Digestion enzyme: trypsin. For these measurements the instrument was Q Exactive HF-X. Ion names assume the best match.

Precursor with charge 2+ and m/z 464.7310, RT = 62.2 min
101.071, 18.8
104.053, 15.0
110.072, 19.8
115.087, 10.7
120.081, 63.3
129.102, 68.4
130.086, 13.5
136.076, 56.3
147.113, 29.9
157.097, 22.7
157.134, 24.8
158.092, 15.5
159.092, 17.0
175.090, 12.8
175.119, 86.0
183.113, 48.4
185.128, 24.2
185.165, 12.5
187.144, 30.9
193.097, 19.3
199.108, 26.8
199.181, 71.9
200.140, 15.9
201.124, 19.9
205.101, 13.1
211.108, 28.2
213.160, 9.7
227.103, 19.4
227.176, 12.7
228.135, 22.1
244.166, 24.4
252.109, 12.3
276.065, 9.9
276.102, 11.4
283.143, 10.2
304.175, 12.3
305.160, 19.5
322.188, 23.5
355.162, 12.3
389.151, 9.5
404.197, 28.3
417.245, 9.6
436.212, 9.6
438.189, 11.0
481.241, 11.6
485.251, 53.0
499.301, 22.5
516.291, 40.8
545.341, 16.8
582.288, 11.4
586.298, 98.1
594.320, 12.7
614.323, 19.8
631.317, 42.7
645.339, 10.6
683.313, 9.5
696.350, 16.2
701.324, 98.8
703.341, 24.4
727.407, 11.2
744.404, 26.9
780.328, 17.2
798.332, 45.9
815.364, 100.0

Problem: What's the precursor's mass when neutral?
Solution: Taking the proton mass 1.00728 off the m/z and then multiplying by 2 gives 927.447 Da.

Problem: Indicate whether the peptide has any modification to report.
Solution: No reportable modification.

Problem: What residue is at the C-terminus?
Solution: Arginine, written R.

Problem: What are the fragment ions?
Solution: 175.12 -> y1+ +R, 322.19 -> y2+ +F, 485.25 -> y3+ +Y, 586.30 -> y4+ +T, 701.32 -> y5+ +D, 815.36 -> y6+ +N, 228.14 -> b2+ +LN, 158.09 -> y1-NH3+, 304.18 -> y2-H2O+, 305.16 -> y2-NH3+, 683.31 -> y5-H2O+, 211.11 -> b2-NH3+, 200.14 -> a2+, 120.08 -> Imm-F, 136.08 -> Imm-Y

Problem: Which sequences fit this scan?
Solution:
#1 LNDTYFR	confident

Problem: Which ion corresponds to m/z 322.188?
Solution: The m/z 322.188 peak is y2+, meaning the last 2 residues (FR), charge 1+.